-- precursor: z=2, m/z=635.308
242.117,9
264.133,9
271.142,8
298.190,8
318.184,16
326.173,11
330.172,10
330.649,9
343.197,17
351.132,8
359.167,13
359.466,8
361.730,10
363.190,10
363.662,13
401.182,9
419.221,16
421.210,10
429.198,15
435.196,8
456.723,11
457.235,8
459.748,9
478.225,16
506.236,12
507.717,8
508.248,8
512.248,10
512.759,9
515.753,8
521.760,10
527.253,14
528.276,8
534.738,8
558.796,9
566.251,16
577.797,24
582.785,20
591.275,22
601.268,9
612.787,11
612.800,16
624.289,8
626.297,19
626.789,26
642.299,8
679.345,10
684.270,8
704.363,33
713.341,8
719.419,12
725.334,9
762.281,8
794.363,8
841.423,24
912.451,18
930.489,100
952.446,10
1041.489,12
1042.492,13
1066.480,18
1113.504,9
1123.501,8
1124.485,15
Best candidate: DLEAHID[Carbamidomethyl]SANK
Estimated probability: 65%
Could also be: none in contention
Neutral mass: 1268.601 Da
Peak labels:
- 330.172: a(3)+
- 419.221: y(4)+
- 421.210: y(7)++
- 429.198: b(4)+
- 456.723: y(8)++
- 512.248: y(9)-H2O++
- 566.251: b(5)+
- 577.797: y(10)++
- 591.275: y(5)+
- 626.297: precursor-H2O++
- 626.789: precursor-NH3++
- 679.345: b(6)+
- 704.363: y(6)+
- 841.423: y(7)+
- 912.451: y(8)+
- 1041.489: y(9)+
- 1042.492: y(9)+ isotope
- 1123.501: b(10)+

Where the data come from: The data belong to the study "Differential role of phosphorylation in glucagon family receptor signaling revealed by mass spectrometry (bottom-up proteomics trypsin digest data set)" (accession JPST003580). In terms of species, the sample is from Homo sapiens. Sample conditions: strain: FreeStyle 293-F; material: cells; treatment: vehicle (DMSO); time: 10 min. The protease here was trypsin.